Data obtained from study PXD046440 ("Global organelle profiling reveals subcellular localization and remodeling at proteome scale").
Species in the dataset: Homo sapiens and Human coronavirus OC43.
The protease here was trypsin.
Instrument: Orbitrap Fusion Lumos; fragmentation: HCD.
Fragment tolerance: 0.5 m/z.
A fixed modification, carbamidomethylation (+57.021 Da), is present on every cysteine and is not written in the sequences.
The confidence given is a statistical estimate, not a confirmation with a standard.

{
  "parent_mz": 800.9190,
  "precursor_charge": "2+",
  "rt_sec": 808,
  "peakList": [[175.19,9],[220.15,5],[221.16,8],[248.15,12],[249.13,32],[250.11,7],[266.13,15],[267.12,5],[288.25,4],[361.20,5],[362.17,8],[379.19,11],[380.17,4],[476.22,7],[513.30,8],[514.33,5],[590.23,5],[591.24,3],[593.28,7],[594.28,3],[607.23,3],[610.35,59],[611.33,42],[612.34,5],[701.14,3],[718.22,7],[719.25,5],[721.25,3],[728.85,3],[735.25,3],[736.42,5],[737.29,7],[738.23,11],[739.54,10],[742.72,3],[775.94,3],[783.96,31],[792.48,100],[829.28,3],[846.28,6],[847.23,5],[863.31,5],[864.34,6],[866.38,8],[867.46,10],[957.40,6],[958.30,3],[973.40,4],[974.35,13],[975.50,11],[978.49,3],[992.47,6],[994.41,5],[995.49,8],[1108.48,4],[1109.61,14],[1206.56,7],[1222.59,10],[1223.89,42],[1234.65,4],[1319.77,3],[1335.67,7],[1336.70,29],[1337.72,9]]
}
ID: QHINNQQQPPQLR 99%
Calculated mass: 1599.8230 Da
Intensity explained: 37%
Bonds covered: 10 of 12
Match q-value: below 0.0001
Protein: Isoform 3 of Kinesin-like protein KIF1B (KIF1B, O60333-3)
Precursor neutral mass: 1599.823 Da
Residues whose order the peaks leave open: Q1-H2, P10-Q11
Fragment assignments: 175.19 y1; 248.15 b2-H2O; 249.13 b2-NH3; 266.13 b2; 288.25 y2; 361.20 b3-H2O; 362.17 b3-NH3; 379.19 b3; 476.22 b4-NH3; 513.30 y4; 590.23 b5-NH3; 607.23 b5; 610.35 y5; 718.22 b6-NH3; 735.25 b6; 738.23 y6; 846.28 b7-NH3; 863.31 b7; 866.38 y7; 973.40 b8-H2O; 974.35 b8-NH3; 1108.48 y9; 1222.59 y10; 1335.67 y11